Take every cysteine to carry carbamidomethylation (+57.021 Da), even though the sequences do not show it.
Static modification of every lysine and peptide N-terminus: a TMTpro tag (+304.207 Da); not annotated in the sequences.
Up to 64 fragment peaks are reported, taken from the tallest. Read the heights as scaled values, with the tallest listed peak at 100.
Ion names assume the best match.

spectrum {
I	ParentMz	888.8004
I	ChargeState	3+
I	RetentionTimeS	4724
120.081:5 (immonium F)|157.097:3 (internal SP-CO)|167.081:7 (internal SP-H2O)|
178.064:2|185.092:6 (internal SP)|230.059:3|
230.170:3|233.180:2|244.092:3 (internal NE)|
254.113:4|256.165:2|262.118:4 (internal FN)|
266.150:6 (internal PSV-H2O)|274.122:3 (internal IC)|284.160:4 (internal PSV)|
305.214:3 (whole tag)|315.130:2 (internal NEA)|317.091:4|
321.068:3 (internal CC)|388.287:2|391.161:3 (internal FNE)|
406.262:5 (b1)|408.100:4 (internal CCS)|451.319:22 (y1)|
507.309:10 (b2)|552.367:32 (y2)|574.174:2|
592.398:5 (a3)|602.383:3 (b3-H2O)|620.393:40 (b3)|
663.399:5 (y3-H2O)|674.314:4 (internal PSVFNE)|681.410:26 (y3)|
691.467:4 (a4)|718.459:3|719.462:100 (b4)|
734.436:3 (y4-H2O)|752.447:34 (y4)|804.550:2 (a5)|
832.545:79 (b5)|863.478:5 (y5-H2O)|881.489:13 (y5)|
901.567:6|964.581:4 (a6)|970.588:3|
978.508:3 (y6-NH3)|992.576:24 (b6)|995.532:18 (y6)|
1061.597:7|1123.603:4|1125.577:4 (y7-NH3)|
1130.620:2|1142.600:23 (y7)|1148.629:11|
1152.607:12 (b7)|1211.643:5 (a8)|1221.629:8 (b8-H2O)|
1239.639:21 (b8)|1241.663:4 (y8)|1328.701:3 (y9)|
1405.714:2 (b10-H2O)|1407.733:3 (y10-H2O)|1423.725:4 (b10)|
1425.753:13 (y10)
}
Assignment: TTIVICCSPSVFNEAETK [99%]
Modified residues: only the fixed ones
Error: -0.1 ppm
Explained intensity: 91%
Backbone bonds with an ion: 17 of 17
Protein: Kinesin heavy chain isoform 5C (Kif5c, P56536)
Protein positions: 298-315
Species: Rattus norvegicus
Measured neutral mass: 2663.379 Da
Order not fixed by the main ion series: none

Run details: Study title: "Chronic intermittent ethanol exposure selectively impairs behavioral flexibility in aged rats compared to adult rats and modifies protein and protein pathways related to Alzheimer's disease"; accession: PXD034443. Taxon: Rattus norvegicus. Sample conditions: material: hippocampus; time: aged (70 weeks old at start); tmt mix: ethanol gavage and water gavage rats; fraction: 17. Cleaved with trypsin. Mass spectrometer: Q Exactive HF.